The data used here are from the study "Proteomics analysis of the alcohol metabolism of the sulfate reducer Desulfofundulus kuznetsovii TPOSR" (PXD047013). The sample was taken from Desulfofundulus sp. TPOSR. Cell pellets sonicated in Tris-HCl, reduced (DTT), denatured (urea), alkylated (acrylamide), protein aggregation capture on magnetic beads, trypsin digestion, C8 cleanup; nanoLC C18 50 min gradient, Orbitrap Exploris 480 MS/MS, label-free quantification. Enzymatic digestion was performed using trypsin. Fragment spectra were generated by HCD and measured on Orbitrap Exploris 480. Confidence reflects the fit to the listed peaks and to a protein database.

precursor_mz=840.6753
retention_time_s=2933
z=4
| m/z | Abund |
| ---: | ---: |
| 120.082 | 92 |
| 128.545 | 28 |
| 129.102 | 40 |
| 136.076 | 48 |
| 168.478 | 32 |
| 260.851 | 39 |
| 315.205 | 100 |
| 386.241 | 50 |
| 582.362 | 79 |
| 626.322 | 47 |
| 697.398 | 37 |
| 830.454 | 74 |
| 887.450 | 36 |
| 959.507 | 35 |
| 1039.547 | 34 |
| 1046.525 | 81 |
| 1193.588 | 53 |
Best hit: LAANEAGLEGLDPYLEGPTAIAFGYEDPVAPAK 0.60; alternatively another sequence or form 0.40
Precursor neutral mass: 3358.672 Da
Ions assigned: 120.082 imm. F | 129.102 y1-H2O | 136.076 imm. Y | 315.205 y3 | 386.241 y4 | 582.362 y6 | 697.398 y7 | 1039.547 b11 | 1046.525 y10 | 1193.588 y11